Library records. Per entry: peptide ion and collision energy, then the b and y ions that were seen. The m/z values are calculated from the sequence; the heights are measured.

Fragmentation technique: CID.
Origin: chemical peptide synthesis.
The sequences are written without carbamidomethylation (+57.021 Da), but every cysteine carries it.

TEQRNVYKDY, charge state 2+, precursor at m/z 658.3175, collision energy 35
231.098=1 b(2)+
297.108=4 y(2)+
315.154=1 b(5)++
344.171=1 y(5)++
359.156=1 b(3)+
364.688=1 b(6)++
425.203=10 y(3)+
446.220=1 b(7)++
479.243=1 y(7)++
510.267=4 b(8)++
515.257=2 b(4)+
543.272=23 y(8)++
567.781=100 b(9)++
588.266=9 y(4)+
607.794=1 y(9)++
629.300=4 b(5)+
687.335=1 y(5)+
728.369=25 b(6)+
801.378=1 y(6)+
891.432=53 b(7)+
957.479=1 y(7)+
1019.527=9 b(8)+
1085.537=2 y(8)+
1134.554=1 b(9)+
1214.580=1 y(9)+

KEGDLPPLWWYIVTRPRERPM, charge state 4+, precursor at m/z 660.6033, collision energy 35
202.110=1 y(3)++
230.123=1 y(5)+++
247.111=1 y(2)+
258.145=1 b(2)+
262.474=1 y(6)+++
272.142=1 b(5)++
314.508=1 y(7)+++
315.166=1 b(3)+
320.669=1 b(6)++
344.682=1 y(5)++
348.191=1 y(8)+++
369.195=1 b(7)++
381.213=1 y(9)+++
393.208=1 y(6)++
403.212=1 y(3)+
430.193=3 b(4)+
471.259=1 y(7)++
473.263=1 y(11)+++
518.777=1 b(9)++
521.782=1 y(8)++
532.255=1 y(4)+
535.289=3 y(12)+++
543.277=4 b(5)+
571.317=3 y(9)++
597.315=9 y(13)+++
635.010=2 y(14)+++
640.330=2 b(6)+
651.352=1 b(16)+++
667.361=4 y(15)+++
688.356=2 y(5)+
703.386=1 b(17)+++
709.390=10 y(11)++
746.400=1 b(18)+++
775.749=5 y(18)+++
785.409=1 y(6)+
794.756=67 y(19)+++
798.434=2 b(19)+++
799.424=1 b(13)++
802.430=12 y(12)++
830.785=1 b(20)+++
837.770=100 y(20)+++
850.467=5 b(8)+
895.470=4 y(13)++
927.999=1 b(15)++
941.510=1 y(7)+
952.012=1 y(14)++
976.525=1 b(16)++
1000.538=18 y(15)++
1036.546=3 b(9)+
1042.557=1 y(8)+
1049.064=29 y(16)++
1054.576=1 b(17)++
1105.606=1 y(17)++
1141.626=1 y(9)+
1163.120=1 y(18)++
1191.631=1 y(19)++
1222.625=1 b(10)+
1254.710=1 y(10)+
1385.689=1 b(11)+
1498.773=1 b(12)+
1597.841=1 b(13)+

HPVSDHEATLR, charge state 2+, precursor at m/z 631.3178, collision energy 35
235.119=14 b(2)+
268.627=1 b(5)++
288.203=1 y(2)+
334.187=1 b(3)+
337.156=1 b(6)++
363.698=1 y(6)++
389.251=1 y(3)+
401.678=1 b(7)++
421.212=1 y(7)++
421.219=1 b(4)+
437.196=1 b(8)++
460.288=6 y(4)+
464.728=4 y(8)++
514.262=3 y(9)++
536.246=5 b(5)+
544.262=1 b(10)++
562.788=100 y(10)++
589.330=2 y(5)+
673.305=1 b(6)+
726.389=16 y(6)+
802.348=2 b(7)+
841.416=2 y(7)+
873.385=1 b(8)+
928.448=16 y(8)+
974.433=1 b(9)+
1027.517=31 y(9)+
1087.517=1 b(10)+
1124.569=7 y(10)+

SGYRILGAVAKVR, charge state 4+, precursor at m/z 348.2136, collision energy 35
137.597=1 y(2)++
145.061=4 b(2)+
158.445=1 y(4)+++
175.119=1 y(1)+
191.467=1 y(5)+++
201.645=1 y(3)++
215.147=1 y(6)+++
232.616=1 b(4)++
234.154=1 y(7)+++
237.163=1 y(4)++
271.848=1 y(8)+++
274.187=2 y(2)+
286.698=5 y(5)++
289.158=1 b(5)++
308.124=1 b(3)+
309.543=1 y(9)+++
322.216=2 y(6)++
350.727=1 y(7)++
361.577=6 y(10)+++
374.211=1 b(7)++
402.282=4 y(3)+
407.269=8 y(8)++
409.730=1 b(8)++
415.931=100 y(11)+++
434.938=89 y(12)+++
459.264=1 b(9)++
463.811=4 y(9)++
464.225=4 b(4)+
473.319=6 y(4)+
572.388=1 y(5)+
577.309=2 b(5)+
608.364=1 b(12)++
623.393=1 y(11)++
643.425=1 y(6)+
690.393=1 b(6)+
700.446=1 y(7)+
747.415=1 b(7)+
818.452=1 b(8)+